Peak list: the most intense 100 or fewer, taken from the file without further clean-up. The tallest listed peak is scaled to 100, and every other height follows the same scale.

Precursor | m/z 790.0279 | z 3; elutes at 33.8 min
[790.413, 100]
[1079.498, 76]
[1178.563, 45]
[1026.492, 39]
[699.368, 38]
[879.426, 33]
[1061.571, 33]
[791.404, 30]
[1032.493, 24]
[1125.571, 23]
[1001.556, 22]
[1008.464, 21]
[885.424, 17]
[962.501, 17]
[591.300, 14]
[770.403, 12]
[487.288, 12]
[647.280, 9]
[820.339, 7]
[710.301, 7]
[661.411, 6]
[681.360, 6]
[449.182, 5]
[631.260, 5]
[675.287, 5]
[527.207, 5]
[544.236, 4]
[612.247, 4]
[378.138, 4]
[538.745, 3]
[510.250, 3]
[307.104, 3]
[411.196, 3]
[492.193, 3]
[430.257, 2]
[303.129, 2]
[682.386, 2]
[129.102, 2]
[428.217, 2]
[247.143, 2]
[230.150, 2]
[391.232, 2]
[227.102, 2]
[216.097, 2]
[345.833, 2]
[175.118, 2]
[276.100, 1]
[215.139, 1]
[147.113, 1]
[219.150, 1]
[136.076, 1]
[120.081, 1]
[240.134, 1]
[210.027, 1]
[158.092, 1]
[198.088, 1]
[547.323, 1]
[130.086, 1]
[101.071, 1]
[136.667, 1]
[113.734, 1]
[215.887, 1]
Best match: NASM[Oxidation]QVSDNLNVAEGENSTMLK
Confidence: good
Molecular formula: C94H158N28O39S2
Monoisotopic mass: 2367.0682 Da
Error: -2.7 ppm
Matched intensity: 29%
Bond coverage: 7 of 21
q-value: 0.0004
Organism: Chlamydomonas reinhardtii
Precursor neutral mass: 2367.062 Da
Residues the ladder does not order: N1-V6, S7-N11, G15-T19, M20-L21
Annotation:
1079.498	y10
1178.563	y11
879.426	y8
1008.464	y9
647.280	b6
303.129	internal NST
129.102	y1-18
391.232	y3
147.113	y1
158.092	a2
130.086	y1-17
101.071	imm Q

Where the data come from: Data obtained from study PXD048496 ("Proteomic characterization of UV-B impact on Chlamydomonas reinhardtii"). Organism(s): Chlamydomonas reinhardtii. The sample: material: cells, membrane-enriched pellet; treatment: UV-B; time: 16 h; medium: High Salt Medium. Proteolytic enzyme: trypsin. Spectrometer: Q Exactive HF.